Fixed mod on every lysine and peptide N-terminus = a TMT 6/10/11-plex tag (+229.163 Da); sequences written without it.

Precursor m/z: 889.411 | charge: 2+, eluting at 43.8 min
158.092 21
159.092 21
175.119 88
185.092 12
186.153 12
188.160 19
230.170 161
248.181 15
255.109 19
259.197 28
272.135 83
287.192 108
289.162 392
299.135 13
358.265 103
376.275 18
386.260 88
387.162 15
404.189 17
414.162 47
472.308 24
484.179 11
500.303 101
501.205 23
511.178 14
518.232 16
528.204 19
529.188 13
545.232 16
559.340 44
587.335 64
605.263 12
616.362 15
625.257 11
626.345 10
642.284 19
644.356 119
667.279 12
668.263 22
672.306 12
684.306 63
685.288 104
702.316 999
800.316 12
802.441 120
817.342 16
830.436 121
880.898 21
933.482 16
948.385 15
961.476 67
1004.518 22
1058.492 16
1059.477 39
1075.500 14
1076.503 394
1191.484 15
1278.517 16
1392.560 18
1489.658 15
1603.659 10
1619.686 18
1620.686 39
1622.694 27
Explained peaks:
* 175.12 = y1 +R
* 289.16 = y2 +N
* 404.19 = y3 +D
* 518.23 = y4 +N
* 605.26 = y5 +S
* 702.32 = y6 +P
* 817.34 = y7 +D
* 948.39 = y8 +M
* 1191.48 = y10 +GW
* 1278.52 = y11 +S
* 1392.56 = y12 +N
* 287.19 = b1 +G
* 386.26 = b2 +V
* 500.30 = b3 +N
* 587.34 = b4 +S
* 644.36 = b5 +G
* 830.44 = b6 +W
* 961.48 = b7 +M
* 1076.50 = b8 +D
* 1489.66 = b12
* 158.09 = y1-17
* 272.14 = y2-17
* 387.16 = y3-17
* 501.21 = y4-17
* 684.31 = y6-18
* 685.29 = y6-17
* 800.32 = y7-17
* 626.35 = b5-18
* 1058.49 = b8-18
* 1059.48 = b8-17
* 259.20 = a1
* 358.27 = a2
* 472.31 = a3
* 559.34 = a4
* 616.36 = a5
* 802.44 = a6
* 933.48 = a7
* 880.90 = prec-17^2+
* 185.09 = PS internal
* 299.14 = PSN internal
* 414.16 = DPSN internal
* 528.20 = PSNDN internal
* 159.09 = W immonium
* 230.17 = whole tag
Candidates:
  GVNSGWMDPSNDNR	99%
Elemental formula: C70[13C]4H113N22[15N]O26S; Intensity explained: 92%; Cleavages seen: 13 of 13; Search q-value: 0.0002; Protein: Tequila, isoform G (teq, Q9VSU2); Neutral mass: 1776.807 Da

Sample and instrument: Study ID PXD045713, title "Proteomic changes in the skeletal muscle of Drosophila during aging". The sample derives from Drosophila melanogaster. Protease: trypsin. Setup: Orbitrap Fusion, HCD.